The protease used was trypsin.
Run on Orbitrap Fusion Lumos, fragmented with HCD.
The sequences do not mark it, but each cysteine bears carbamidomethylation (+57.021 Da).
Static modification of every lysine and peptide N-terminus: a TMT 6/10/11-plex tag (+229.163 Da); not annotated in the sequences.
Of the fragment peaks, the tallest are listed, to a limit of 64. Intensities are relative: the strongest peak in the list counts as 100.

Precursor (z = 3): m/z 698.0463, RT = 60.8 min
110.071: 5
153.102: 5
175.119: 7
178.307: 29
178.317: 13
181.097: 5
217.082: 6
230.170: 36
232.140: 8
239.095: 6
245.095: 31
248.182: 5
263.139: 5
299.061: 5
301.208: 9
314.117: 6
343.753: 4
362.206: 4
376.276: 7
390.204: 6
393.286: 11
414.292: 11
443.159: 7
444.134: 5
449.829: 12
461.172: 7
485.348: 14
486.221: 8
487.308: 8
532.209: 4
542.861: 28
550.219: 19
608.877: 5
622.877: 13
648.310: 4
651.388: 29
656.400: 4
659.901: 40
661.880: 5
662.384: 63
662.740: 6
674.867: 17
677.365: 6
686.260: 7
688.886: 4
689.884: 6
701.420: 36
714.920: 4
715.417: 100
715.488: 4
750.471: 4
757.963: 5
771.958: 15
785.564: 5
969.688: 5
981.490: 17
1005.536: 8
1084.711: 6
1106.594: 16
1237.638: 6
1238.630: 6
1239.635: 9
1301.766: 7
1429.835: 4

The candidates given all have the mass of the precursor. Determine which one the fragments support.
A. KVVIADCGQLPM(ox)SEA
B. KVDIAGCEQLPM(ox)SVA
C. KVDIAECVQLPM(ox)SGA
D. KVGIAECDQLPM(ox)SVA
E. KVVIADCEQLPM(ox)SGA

Answer: A

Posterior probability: 0.99
Assignments: y5 550.219, b2++ 343.753, b3 785.564, b3++ 393.286, b4++ 449.829, b5 969.688, b5++ 485.348, b6 1084.711, b6++ 542.861, b7++ 622.877, b8 1301.766, b8++ 651.388, b9 1429.835, b9++ 715.417, b10++ 771.958, y5-CH4SO 486.221, y5-H2O 532.209, PM(ox)SE internal 461.172, tag ion 230.170